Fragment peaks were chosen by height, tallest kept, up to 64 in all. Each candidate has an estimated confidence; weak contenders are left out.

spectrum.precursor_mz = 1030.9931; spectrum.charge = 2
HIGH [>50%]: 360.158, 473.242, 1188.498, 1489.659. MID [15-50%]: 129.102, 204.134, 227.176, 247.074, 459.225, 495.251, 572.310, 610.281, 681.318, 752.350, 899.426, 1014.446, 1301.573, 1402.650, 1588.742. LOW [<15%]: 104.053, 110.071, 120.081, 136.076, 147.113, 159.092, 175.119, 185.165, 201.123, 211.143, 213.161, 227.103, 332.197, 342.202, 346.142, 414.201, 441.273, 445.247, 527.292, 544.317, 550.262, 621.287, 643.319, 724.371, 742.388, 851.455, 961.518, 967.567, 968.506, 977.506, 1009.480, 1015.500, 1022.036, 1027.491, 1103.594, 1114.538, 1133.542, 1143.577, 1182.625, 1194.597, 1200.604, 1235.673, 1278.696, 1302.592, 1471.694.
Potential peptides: {"MDILVSTLC[Propionamide]DFAADYQGK": 0.90}
Calculated monoisotopic mass: 2059.9595 Da | Error: +5.9 ppm | Share of listed intensity explained: 70% | Bond coverage: 14 of 17 | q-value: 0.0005 | From protein: Uncharacterized protein (Amuc_0362, B2UMZ5) | Measured neutral mass: 2059.972 Da | Order taken from the database: M1-D2, S6-T7, Y15-Q16
Peaks accounted for: Imm-M (104.053), Imm-F (120.081), y(1)-H2O (129.102), Imm-Y (136.076), y(1) (147.113), int(LV-CO) (185.165), y(2) (204.134), int(LV) (213.161), int(IL) (227.176), b(2) (247.074), int(DIL) (342.202), b(3) (360.158), int(DILV) (441.273), a(4) (445.247), b(4) (473.242), y(4) (495.251), a(5) (544.317), b(5) (572.310), y(5) (610.281), y(6) (681.318), y(7) (752.350), y(8) (899.426), y(9) (1014.446), y(10) (1188.498), y(11) (1301.573), y(13) (1489.659), y(14) (1588.742)

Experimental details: Sample: Akkermansia muciniphila ATCC BAA-835. Recorded for this sample: strain: MucT (ATCC BAA-835); material: cells; medium: basal medium; treatment: vehicle control; time: 12 h. Protein cleavage by trypsin. Fragmentation was carried out by HCD, with Orbitrap Exploris 480 as the instrument.